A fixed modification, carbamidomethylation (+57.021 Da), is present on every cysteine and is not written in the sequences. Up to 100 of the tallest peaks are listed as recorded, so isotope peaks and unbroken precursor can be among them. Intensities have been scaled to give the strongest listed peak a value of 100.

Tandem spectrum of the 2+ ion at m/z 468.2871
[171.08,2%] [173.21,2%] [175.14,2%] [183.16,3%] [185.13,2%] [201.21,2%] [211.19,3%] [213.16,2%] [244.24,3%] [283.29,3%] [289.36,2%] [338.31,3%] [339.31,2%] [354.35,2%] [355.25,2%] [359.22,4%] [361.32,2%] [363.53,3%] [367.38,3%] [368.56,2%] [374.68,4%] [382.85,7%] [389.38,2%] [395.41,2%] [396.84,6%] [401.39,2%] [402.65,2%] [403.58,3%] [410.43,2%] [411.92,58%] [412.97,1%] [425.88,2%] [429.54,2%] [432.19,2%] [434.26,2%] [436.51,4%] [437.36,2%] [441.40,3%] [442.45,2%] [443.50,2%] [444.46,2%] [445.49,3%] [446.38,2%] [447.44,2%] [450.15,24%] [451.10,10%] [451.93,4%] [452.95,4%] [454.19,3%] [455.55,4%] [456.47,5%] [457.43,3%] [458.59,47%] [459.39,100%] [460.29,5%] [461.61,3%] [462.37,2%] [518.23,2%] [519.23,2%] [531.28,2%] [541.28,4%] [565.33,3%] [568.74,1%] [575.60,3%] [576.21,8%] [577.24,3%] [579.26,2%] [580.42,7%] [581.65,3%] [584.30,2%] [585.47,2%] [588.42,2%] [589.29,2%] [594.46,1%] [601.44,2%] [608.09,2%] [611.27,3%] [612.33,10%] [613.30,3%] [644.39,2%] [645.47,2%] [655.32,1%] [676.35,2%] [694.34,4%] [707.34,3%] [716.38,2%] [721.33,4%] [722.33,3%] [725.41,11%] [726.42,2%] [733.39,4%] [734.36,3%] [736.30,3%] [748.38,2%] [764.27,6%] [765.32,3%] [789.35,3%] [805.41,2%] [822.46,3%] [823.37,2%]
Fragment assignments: 183.16 a2, 211.19 b2, 411.92 y8(2+), 459.39 prec-18(2+), 541.28 y5, 612.33 y6, 613.30 y6 M+1, 707.34 y7-18, 725.41 y7, 726.42 y7 M+1, 789.35 b8, 822.46 y8, 823.37 y8 M+1
Leading candidate: IPIASGHLK (99%)
Formula: C43H74N12O11
Error: -0.4 ppm
Share of listed intensity explained: 40%
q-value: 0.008
Order not fixed by the main ion series: S5-L8

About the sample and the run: Organism of origin: Magallana gigas. Experimental condition: material: gill mitochondria; extract: phosphoprotein-enriched mitochondrial proteins. For digestion, trypsin was used. Peptides were fragmented with CID. MS2 resolution: low (0.5 m/z tolerance).